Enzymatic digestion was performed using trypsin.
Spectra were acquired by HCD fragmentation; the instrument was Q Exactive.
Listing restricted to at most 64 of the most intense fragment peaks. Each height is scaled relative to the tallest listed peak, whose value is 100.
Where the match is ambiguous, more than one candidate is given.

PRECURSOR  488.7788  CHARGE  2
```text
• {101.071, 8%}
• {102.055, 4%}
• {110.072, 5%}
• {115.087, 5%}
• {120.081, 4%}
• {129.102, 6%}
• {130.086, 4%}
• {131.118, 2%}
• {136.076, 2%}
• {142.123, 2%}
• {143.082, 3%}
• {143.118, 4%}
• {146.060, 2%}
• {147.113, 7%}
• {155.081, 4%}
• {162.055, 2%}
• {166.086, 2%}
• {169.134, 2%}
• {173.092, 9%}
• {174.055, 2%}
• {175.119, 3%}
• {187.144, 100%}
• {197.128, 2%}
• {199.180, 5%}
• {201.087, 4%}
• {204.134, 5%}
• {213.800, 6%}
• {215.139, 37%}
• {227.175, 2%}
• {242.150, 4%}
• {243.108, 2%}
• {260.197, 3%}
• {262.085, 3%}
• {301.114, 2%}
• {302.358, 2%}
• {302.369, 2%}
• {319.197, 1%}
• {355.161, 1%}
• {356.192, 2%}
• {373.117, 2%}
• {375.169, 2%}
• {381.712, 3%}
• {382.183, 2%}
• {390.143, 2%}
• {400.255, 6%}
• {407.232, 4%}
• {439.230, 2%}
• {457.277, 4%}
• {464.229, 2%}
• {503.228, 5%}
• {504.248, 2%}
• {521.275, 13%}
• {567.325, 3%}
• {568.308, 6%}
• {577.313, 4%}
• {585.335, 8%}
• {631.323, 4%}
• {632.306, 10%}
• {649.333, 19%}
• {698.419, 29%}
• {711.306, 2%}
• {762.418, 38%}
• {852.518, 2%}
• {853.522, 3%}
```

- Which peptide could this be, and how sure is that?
  TLIQNM(ox)IK
Confidence in the match: 99%

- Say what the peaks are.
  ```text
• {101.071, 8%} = Imm-Q
• {102.055, 4%} = unassigned
• {110.072, 5%} = unassigned
• {115.087, 5%} = unassigned
• {120.081, 4%} = unassigned
• {129.102, 6%} = y1-H2O
• {130.086, 4%} = y1-NH3
• {131.118, 2%} = unassigned
• {136.076, 2%} = unassigned
• {142.123, 2%} = unassigned
• {143.082, 3%} = unassigned
• {143.118, 4%} = unassigned
• {146.060, 2%} = unassigned
• {147.113, 7%} = y1
• {155.081, 4%} = unassigned
• {162.055, 2%} = unassigned
• {166.086, 2%} = unassigned
• {169.134, 2%} = unassigned
• {173.092, 9%} = unassigned
• {174.055, 2%} = unassigned
• {175.119, 3%} = unassigned
• {187.144, 100%} = a2
• {197.128, 2%} = b2-H2O
• {199.180, 5%} = int LI-CO
• {201.087, 4%} = unassigned
• {204.134, 5%} = unassigned
• {213.800, 6%} = unassigned
• {215.139, 37%} = b2
• {227.175, 2%} = int LI
• {242.150, 4%} = int IQ
• {243.108, 2%} = int QN
• {260.197, 3%} = y2
• {262.085, 3%} = int NM(ox)
• {301.114, 2%} = unassigned
• {302.358, 2%} = unassigned
• {302.369, 2%} = unassigned
• {319.197, 1%} = unassigned
• {355.161, 1%} = unassigned
• {356.192, 2%} = int IQN
• {373.117, 2%} = unassigned
• {375.169, 2%} = int NM(ox)I
• {381.712, 3%} = y6(2+)
• {382.183, 2%} = unassigned
• {390.143, 2%} = int QNM(ox)
• {400.255, 6%} = unassigned
• {407.232, 4%} = y3
• {439.230, 2%} = unassigned
• {457.277, 4%} = y4-CH4SO
• {464.229, 2%} = unassigned
• {503.228, 5%} = int IQNM(ox)
• {504.248, 2%} = y4-NH3
• {521.275, 13%} = y4
• {567.325, 3%} = unassigned
• {568.308, 6%} = unassigned
• {577.313, 4%} = unassigned
• {585.335, 8%} = y5-CH4SO
• {631.323, 4%} = unassigned
• {632.306, 10%} = y5-NH3
• {649.333, 19%} = y5
• {698.419, 29%} = y6-CH4SO
• {711.306, 2%} = unassigned
• {762.418, 38%} = y6
• {852.518, 2%} = unassigned
• {853.522, 3%} = unassigned
```

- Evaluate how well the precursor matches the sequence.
  The m/z should be 488.7784 in theory, so the error is +0.8 ppm.

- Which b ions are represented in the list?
  b2.